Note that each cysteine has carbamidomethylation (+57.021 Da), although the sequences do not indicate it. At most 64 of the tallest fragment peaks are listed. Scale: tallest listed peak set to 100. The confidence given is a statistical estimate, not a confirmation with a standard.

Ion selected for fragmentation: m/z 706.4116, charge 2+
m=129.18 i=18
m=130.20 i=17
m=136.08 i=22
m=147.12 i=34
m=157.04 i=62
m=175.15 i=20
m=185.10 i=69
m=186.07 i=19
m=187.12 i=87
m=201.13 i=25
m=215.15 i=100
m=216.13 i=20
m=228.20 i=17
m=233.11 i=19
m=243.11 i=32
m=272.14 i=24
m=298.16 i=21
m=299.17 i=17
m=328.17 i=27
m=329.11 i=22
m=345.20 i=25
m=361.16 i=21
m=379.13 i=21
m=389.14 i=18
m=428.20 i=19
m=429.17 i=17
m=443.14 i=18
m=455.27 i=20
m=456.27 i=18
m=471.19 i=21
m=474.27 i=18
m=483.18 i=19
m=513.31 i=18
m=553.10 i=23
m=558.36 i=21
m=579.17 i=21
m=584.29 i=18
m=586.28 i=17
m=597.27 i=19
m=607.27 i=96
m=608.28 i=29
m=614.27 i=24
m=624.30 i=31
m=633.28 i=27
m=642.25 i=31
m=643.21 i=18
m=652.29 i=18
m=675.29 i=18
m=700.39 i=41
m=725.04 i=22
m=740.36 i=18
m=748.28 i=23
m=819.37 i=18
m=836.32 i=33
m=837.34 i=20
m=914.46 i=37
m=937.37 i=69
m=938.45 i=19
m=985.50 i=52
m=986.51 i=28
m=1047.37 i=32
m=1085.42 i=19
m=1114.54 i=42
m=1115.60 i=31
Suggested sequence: ALLEADVNLQVVK - 0.99
Modified residues: none | Theoretical neutral mass: 1410.8082 Da | Precursor error: +0.3 ppm | Cleavages seen: 8 of 12 | Taxon: Trichodesmium erythraeum | Neutral mass: 1410.809 Da | Residues the ladder does not order: A1-L2, D6-V7, L9-Q10
Peak identities:
- 147.12: y1
- 157.04: a2
- 185.10: b2
- 298.16: b3
- 328.17: y3-NH3
- 345.20: y3
- 455.27: y4-H2O
- 586.28: y5
- 614.27: y11^2+
- 700.39: y6
- 914.46: y8
- 985.50: y9
- 986.51: y9 M+1
- 1114.54: y10
- 1115.60: y10 M+1

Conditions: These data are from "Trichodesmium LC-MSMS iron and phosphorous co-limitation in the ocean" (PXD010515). Sample source (organism): Trichodesmium erythraeum IMS101. Protease used: trypsin. Measured on Orbitrap Fusion. Low-resolution MS/MS; allow 0.5 m/z on fragment masses.